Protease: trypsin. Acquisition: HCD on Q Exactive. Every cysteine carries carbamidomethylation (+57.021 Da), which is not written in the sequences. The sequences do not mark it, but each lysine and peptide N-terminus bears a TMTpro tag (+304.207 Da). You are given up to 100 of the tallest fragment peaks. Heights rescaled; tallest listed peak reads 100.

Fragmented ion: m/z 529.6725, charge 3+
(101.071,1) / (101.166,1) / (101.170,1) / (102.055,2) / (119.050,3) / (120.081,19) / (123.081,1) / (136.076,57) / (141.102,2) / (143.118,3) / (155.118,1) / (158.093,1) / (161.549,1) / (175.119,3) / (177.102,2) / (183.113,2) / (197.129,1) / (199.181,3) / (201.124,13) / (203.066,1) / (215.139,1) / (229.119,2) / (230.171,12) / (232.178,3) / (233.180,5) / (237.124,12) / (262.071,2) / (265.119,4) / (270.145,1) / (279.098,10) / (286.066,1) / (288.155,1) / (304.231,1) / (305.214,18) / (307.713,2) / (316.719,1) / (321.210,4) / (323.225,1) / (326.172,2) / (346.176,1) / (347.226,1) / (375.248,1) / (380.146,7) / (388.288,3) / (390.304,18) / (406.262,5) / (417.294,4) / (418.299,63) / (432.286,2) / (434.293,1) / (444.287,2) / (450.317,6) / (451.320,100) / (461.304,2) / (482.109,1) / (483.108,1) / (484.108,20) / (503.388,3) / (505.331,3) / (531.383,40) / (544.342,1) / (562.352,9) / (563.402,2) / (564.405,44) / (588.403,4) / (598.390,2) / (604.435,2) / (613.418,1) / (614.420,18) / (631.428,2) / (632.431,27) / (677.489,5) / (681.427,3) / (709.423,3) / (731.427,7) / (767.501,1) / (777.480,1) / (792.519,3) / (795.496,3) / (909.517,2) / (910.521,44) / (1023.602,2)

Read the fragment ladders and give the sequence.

The precursor has m/z 529.6725 and charge 3+, which gives a neutral mass of 1585.996 Da.

y series, read from the C-terminus, starting from water plus a proton (19.018):
y1 451.320: +432.302 = K(+304.21)
y2 564.405: +113.085 = L/I
y3 677.489: +113.084 = L/I
y4 792.519: +115.030 = D
Delta mass, final y ion to intact peptide (MH+): 794.48 = a gap, not read here

b series, N-terminal residue first, counted from a proton (1.007):
b1 418.299: +417.292 = L/I with the terminal +304.21
b2 531.383: +113.084 = L/I
b3 632.431: +101.048 = T
b4 795.496: +163.065 = Y
b5 910.521: +115.025 = D
b6 1023.602: +113.081 = L/I
From: last b ion; to: whole peptide (MH+ - H2O); difference: 545.39 = a gap that fits K(+304.21) + L/I (order open)

The matched peptide is IITYDLIK, calculated mass 1585.994 Da. These steps cannot tell L from I.

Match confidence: 99%
Fragment ions: y1 = 451.320, b1 = 418.299, imm. Y = 136.076, b5 = 910.521, y2 = 564.405, b2 = 531.383, b3 = 632.431, b3-H2O = 614.420, whole tag = 305.214, a1 = 390.304, DL-CO internal = 201.124, TY-CO internal = 237.124, YD internal = 279.098, TYD internal = 380.146, y3 = 677.489, TY internal = 265.119, a2 = 503.388, y4 = 792.519, b4 = 795.496, a3 = 604.435, DL internal = 229.119, b6 = 1023.602, IT internal = 215.139, IT-H2O internal = 197.129, b4-H2O = 777.480, y1-NH3 = 434.293, a4 = 767.501